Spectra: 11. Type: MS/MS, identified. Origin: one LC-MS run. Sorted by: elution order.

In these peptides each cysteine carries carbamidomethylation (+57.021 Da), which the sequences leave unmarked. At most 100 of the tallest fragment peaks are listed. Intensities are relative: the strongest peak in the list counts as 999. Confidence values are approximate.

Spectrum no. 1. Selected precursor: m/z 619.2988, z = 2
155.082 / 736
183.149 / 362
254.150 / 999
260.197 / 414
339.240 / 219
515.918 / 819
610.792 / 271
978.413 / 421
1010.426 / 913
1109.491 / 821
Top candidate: KVDSQCMEIK, probable, 90%
Explained peaks:
y2	260.197
p-NH3++	610.792
b8	978.413
y8	1010.426
y9	1109.491

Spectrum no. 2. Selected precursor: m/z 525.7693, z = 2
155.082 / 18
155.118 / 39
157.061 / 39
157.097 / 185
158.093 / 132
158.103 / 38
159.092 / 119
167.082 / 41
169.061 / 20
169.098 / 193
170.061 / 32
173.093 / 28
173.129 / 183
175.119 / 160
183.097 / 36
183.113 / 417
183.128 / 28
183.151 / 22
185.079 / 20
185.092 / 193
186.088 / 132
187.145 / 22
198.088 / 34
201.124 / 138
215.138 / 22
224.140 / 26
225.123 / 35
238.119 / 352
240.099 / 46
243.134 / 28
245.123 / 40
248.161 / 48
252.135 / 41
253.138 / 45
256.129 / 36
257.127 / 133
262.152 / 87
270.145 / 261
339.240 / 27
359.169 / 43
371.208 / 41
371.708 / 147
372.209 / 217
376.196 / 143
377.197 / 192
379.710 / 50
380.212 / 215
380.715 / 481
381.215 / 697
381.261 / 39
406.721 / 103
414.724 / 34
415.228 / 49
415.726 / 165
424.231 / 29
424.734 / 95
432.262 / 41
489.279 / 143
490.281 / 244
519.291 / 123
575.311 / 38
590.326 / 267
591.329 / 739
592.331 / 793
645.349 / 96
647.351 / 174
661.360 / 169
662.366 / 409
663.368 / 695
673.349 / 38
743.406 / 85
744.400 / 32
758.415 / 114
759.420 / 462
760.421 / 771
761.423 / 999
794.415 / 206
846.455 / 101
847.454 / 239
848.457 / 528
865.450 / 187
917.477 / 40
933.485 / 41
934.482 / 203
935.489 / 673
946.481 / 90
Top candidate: NAAFQSAVSR, probable, 90%
Explained peaks:
a2	158.093
b2-NH3	169.061
y1	175.119
b2	186.088
b3-NH3	240.099
y2-NH3	245.123
b3	257.127
y2	262.152
y4-NH3	415.228
y8-H2O++	424.231
y4	432.262
y5	519.291
y6	647.351
y7	794.415
y8-H2O	847.454
y8	865.450

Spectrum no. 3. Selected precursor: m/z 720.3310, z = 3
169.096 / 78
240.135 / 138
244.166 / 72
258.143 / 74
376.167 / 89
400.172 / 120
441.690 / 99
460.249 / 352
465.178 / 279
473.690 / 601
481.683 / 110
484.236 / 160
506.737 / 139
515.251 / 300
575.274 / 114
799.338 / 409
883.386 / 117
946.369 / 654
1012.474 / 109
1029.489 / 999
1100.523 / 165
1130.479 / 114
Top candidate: DGVHFDQM(+15.99)IAPDNKDGQQK, probable, 90%
Explained peaks:
internal-AP	169.096
y2-NH3	258.143
b7++	400.172
y4	460.249
b8-NH3++	465.178
b8++	473.690
y9-NH3++	506.737
y9++	515.251
y5	575.274
b7	799.338
b8	946.369
y9-NH3	1012.474
y9	1029.489
y10	1100.523
b10	1130.479

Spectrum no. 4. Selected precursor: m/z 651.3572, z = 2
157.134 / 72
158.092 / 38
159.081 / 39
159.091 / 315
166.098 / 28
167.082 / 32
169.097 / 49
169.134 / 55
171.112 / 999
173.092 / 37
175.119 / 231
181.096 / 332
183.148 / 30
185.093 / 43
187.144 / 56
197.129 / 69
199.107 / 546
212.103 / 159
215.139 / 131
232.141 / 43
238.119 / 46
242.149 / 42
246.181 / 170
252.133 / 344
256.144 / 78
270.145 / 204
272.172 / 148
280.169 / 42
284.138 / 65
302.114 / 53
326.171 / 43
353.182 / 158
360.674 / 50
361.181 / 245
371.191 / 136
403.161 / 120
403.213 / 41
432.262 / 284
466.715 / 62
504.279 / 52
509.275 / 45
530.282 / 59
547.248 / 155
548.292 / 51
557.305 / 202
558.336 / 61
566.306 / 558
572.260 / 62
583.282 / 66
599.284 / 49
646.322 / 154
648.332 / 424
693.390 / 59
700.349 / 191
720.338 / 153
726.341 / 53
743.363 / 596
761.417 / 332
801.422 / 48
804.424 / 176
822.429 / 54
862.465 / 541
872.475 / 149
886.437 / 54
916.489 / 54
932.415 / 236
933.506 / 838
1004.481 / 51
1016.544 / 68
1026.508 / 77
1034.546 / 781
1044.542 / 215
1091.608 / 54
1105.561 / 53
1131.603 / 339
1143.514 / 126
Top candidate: VAPTATLTDWVK, secure, 99%
Explained peaks:
imm W	159.091
internal-AP	169.097
b2	171.112
internal-TA	173.092
internal-PT-H2O	181.096
internal-TL-CO	187.144
internal-TL-H2O	197.129
internal-PT	199.107
internal-TL	215.139
y2	246.181
internal-APT-H2O	252.133
internal-APT	270.145
internal-DW	302.114
internal-PTAT	371.191
internal-TDW	403.161
y3	432.262
y10-H2O++	557.305
y10++	566.306
y5	648.332
y6	761.417
y7	862.465
y8-NH3	916.489
y8	933.506
y9-H2O	1016.544
y9	1034.546
y10	1131.603
Probable co-eluting peptide: LGLTNSHFMDATGLPNPDHYSSAR/4 at m/z 651.06, with y1 175.119, y5 583.282, y6 720.338, y8 932.415, y10 1143.514

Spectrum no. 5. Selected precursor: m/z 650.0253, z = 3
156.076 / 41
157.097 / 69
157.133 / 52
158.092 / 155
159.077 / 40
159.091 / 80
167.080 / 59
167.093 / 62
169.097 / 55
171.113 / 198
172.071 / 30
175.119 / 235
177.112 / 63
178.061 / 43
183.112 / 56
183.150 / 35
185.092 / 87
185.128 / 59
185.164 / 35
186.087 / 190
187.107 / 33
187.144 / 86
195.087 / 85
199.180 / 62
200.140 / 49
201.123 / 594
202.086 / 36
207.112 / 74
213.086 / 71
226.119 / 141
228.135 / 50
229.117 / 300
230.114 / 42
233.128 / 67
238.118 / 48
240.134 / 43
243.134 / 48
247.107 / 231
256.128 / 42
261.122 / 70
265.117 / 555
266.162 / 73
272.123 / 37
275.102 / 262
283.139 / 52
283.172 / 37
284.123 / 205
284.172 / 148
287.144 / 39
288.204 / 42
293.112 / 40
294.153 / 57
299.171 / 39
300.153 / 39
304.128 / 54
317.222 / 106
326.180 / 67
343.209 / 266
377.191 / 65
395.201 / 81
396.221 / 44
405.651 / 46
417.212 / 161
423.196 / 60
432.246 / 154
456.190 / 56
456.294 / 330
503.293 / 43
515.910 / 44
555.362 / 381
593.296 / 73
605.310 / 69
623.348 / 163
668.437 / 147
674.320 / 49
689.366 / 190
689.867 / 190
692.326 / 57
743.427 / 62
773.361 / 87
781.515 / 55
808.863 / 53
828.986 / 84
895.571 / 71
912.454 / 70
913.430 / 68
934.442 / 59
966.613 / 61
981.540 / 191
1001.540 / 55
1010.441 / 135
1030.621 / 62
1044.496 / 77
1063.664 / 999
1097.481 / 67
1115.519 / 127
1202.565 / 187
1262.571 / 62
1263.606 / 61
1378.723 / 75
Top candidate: EYGIEVGHPANLLVLPAR, secure, 99%
Explained peaks:
y1-NH3	158.092
y1	175.119
a2	265.117
b2-H2O	275.102
internal-PAN	283.139
b2	293.112
internal-VGH	294.153
internal-ANL	299.171
internal-GIE	300.153
y3-NH3	326.180
y3	343.209
internal-EVGH	423.196
y4	456.294
y5	555.362
y6	668.437
y14++	743.427
y7	781.515
y8	895.571
y9	966.613
y10	1063.664
b12-NH3	1263.606

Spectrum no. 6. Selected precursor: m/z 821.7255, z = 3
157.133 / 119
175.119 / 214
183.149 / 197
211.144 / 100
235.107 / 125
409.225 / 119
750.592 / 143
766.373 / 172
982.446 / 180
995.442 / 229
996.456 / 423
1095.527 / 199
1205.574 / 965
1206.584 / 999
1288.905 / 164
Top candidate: VPVEGDAQDALYPINDLEDYAR, probable, 90%
Explained peaks:
y1	175.119
internal-PI-CO	183.149
internal-PI	211.144
internal-YA	235.107
y3	409.225
y6	766.373
b10	982.446
y8	995.442
b11	1095.527
y10	1205.574
y10 13C	1206.584

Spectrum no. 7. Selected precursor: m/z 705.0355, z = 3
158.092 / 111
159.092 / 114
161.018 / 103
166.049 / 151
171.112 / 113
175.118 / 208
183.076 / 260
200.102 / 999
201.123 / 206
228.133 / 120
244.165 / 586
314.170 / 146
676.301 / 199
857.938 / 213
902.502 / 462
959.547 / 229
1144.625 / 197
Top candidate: AQAQAEIEQELNSVKDALR, probable, 90%
Explained peaks:
y1-NH3	158.092
y1	175.118
b2-NH3	183.076
b2	200.102
internal-LN	228.133
internal-AEI	314.170
y8	902.502
y10	1144.625

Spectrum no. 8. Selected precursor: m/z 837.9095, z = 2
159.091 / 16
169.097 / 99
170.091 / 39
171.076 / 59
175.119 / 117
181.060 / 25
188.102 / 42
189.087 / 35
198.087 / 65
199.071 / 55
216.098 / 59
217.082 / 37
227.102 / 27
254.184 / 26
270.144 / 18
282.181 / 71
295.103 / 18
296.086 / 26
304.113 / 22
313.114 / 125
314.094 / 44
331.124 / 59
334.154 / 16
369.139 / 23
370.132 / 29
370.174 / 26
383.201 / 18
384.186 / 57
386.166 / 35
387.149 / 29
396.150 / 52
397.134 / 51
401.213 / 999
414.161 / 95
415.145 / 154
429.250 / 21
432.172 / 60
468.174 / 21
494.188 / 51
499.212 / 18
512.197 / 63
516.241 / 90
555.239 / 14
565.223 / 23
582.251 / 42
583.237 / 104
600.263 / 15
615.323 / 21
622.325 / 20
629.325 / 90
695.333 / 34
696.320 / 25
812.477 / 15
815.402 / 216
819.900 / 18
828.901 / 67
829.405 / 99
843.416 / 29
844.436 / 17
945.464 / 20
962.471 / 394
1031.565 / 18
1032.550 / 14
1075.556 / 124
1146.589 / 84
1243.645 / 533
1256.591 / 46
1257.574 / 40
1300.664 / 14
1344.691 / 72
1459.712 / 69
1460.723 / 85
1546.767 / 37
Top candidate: QSDTPAIFWLDPER, secure, 99%
Explained peaks:
imm W	159.091
internal-PA	169.097
y1	175.119
a2	188.102
internal-DT-CO	189.087
b2-H2O	198.087
b2-NH3	199.071
b2	216.098
internal-DT	217.082
internal-PE	227.102
internal-TPA	270.144
internal-PAI	282.181
internal-SDT	304.113
b3-H2O	313.114
b3-NH3	314.094
b3	331.124
internal-FW	334.154
y3-H2O	383.201
y3-NH3	384.186
y3	401.213
b4-H2O	414.161
b4-NH3	415.145
internal-PAIF	429.250
b4	432.172
y4-NH3	499.212
b5-NH3	512.197
y4	516.241
b6-H2O	582.251
b6-NH3	583.237
b6	600.263
internal-PAIFW	615.323
y10++	622.325
y5	629.325
b7-H2O	695.333
b7-NH3	696.320
y6	815.402
p-H2O++	828.901
p-H2O++ 13C	829.405
y7	962.471
y8	1075.556
y9	1146.589
y10	1243.645
b11-H2O	1256.591
b11-NH3	1257.574
y11	1344.691
y12	1459.712
y12 13C	1460.723

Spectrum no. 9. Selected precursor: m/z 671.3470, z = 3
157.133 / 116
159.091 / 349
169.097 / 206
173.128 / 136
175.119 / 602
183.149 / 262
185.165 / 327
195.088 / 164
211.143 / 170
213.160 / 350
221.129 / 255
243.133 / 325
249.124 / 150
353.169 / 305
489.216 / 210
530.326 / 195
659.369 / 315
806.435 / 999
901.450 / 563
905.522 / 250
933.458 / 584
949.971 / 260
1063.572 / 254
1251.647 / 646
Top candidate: LPALDNHGMGTVFEELIR, secure, 99%
Explained peaks:
internal-PA	169.097
y1	175.119
a2	183.149
internal-HG	195.088
b2	211.143
internal-EL	243.133
y4	530.326
y5	659.369
y6	806.435
y16++	901.450
y17++	949.971
y9	1063.572
y11	1251.647

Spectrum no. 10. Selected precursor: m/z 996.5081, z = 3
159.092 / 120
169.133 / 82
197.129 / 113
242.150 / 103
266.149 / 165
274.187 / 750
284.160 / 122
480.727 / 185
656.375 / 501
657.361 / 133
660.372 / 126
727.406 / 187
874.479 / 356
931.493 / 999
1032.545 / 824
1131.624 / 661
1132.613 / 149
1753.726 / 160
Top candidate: WQDNGEDKSVTSPVSLIVTGFAPVADVR, probable, 90%
Explained peaks:
imm W	159.092
internal-PV-CO	169.133
internal-PV	197.129
internal-SPV-H2O	266.149
y2	274.187
internal-SPV	284.160
y6	656.375
y7	727.406
y8	874.479
y9	931.493
y10	1032.545
y11	1131.624

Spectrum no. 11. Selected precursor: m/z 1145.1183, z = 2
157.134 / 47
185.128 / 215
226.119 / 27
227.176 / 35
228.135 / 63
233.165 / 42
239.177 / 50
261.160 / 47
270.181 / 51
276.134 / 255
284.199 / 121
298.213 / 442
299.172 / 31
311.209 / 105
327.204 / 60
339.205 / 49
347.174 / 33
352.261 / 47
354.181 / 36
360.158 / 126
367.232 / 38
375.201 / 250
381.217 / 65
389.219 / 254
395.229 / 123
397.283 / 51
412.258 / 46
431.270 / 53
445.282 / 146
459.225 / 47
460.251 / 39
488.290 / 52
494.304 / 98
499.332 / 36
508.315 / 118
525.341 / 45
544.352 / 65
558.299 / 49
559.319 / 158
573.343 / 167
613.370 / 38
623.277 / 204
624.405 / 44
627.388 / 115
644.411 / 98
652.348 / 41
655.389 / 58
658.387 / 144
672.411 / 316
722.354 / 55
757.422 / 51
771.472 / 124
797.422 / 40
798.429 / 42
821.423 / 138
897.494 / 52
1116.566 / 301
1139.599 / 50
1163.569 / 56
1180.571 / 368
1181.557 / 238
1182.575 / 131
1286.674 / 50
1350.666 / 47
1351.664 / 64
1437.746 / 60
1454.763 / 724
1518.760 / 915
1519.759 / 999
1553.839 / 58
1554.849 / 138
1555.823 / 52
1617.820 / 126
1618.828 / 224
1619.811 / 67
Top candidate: ALLFQVVPAGLPFDVVNQSM(+15.99)K, secure, 99%
Explained peaks:
a2	157.134
b2	185.128
internal-PAG	226.119
b3	298.213
internal-QVV	327.204
internal-PAGL	339.205
internal-PFD	360.158
internal-VVPA	367.232
internal-FQV	375.201
internal-LFQ	389.219
b4	445.282
internal-PFDV	459.225
internal-LFQV	488.290
b5	573.343
y5	623.277
a6	644.411
b6-NH3	655.389
b6	672.411
y6	722.354
y7-CH4SO	757.422
b7	771.472
y7	821.423
y10-CH4SO	1116.566
y10	1180.571
y12-CH4SO	1286.674
y12	1350.666
y12 13C	1351.664
y14-CH4SO	1454.763
y14	1518.760
y14 13C	1519.759
y15-CH4SO	1553.839
y15	1617.820
y15 13C	1618.828

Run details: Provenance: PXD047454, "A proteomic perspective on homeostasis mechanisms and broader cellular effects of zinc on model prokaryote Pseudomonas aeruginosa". The biological source of the sample is Pseudomonas aeruginosa PAO1. Sample conditions: material: cells; medium: M9 minimal medium; time: 16 h (mid-log phase). Peptides were produced with trypsin as the protease. The peptides were measured on Q Exactive.